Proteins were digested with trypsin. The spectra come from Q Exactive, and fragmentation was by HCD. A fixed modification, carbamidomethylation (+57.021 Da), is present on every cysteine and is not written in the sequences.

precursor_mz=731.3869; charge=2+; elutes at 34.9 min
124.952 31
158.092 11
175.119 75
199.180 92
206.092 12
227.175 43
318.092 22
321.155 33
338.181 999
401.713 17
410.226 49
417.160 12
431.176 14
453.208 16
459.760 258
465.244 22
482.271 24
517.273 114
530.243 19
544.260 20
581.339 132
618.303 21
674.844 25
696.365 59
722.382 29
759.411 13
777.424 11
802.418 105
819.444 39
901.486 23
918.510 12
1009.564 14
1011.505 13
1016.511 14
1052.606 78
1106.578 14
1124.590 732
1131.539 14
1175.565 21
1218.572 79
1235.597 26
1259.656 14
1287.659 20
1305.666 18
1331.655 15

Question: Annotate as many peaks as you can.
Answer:
- 175.119: y1
- 338.181: y2
- 453.208: y3
- 819.444: y6
- 410.226: y6^2
- 918.510: y7
- 459.760: y7^2
- 517.273: y8^2
- 1235.597: y10
- 618.303: y10^2
- 674.844: y11^2
- 227.175: b2
- 544.260: b5
- 1009.564: b9
- 1124.590: b10
- 1287.659: b11
- 158.092: y1-17
- 321.155: y2-17
- 802.418: y6-17
- 401.713: y6-17^2
- 901.486: y7-17
- 1016.511: y8-17
- 1131.539: y9-17
- 1218.572: y10-17
- 1331.655: y11-17
- 1106.578: b10-18
- 199.180: a2
- 1259.656: a11
- 318.092: internal SDD
- 417.160: internal SDDV
- 431.176: internal LSDD
- 482.271: internal PIRD

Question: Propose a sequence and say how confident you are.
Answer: ILSDDVPIRDYR, 0.99

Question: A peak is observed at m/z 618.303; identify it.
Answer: The peak at m/z 618.303 belongs to y10^2, i.e. the last 10 residues (SDDVPIRDYR), charge 2+.

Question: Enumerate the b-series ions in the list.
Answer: b2, b5, b9, b10 and b11.